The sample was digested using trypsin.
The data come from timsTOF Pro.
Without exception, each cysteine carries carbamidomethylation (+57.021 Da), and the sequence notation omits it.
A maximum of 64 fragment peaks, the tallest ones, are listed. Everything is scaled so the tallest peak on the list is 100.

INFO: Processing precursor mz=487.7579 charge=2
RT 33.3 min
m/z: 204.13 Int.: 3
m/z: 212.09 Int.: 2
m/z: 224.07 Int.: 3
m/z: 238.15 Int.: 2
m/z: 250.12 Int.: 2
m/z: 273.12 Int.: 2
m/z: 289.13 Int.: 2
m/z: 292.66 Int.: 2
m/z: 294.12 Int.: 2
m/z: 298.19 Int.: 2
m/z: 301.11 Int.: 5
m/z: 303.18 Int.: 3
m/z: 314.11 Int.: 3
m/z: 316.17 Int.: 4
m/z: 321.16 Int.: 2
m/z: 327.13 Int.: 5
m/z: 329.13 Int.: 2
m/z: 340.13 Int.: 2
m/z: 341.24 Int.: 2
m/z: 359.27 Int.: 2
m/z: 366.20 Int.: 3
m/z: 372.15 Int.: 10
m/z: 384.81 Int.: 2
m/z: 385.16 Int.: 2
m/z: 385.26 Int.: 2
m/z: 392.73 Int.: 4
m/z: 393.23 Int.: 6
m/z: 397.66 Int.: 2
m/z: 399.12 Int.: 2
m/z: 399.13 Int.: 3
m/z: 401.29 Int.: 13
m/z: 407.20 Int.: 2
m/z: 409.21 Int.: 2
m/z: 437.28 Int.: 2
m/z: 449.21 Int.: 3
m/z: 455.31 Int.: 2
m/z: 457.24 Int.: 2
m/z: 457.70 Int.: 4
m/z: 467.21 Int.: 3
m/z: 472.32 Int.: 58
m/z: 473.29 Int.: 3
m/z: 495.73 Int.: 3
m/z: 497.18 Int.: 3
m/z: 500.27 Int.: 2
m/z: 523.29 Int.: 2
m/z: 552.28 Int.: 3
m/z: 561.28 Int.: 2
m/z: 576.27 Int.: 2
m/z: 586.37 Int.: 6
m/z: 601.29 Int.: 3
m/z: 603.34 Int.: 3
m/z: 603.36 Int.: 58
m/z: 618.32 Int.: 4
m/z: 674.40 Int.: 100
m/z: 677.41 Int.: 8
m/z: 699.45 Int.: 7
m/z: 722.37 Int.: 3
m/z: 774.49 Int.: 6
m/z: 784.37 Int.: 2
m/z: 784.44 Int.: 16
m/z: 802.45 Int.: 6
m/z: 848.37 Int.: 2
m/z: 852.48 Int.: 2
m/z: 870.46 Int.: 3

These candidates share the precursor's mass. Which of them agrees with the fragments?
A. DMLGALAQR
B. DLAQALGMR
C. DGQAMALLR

Pick C, DGQAMALLR.

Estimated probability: 0.99
Assigned peaks: 401.29 y3, 472.32 y4, 603.36 y5, 674.40 y6, 802.45 y7, 301.11 b3, 372.15 b4, 273.12 a3